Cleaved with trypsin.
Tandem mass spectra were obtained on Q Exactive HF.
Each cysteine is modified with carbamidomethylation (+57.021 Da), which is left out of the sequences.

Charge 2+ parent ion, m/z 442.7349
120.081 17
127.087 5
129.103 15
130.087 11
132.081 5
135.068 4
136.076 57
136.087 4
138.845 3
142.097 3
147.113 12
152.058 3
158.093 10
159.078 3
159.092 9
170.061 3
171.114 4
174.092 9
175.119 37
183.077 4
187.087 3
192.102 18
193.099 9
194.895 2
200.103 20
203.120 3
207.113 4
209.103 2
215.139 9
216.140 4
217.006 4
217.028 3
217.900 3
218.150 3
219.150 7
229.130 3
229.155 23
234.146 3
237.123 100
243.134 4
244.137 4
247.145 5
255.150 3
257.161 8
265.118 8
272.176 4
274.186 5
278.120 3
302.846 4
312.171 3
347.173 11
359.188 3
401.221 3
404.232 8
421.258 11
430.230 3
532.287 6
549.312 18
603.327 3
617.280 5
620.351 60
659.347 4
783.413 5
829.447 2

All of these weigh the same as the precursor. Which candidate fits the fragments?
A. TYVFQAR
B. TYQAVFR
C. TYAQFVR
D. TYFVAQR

C, peptide TYAQFVR. In terms of matched b and y ions, the counts are 4 for A, 5 for B, 7 for C and 4 for D.

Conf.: 0.99
Peaks accounted for: {"120.08": "imm. F", "136.08": "imm. Y", "158.09": "y1-17", "175.12": "y1", "200.10": "internal AQ", "219.15": "internal FV-28", "237.12": "a2", "247.15": "internal FV", "257.16": "y2-17", "265.12": "b2", "274.19": "y2", "347.17": "internal AQF", "404.23": "y3-17", "421.26": "y3", "532.29": "y4-17", "549.31": "y4", "603.33": "y5-17", "620.35": "y5", "783.41": "y6"}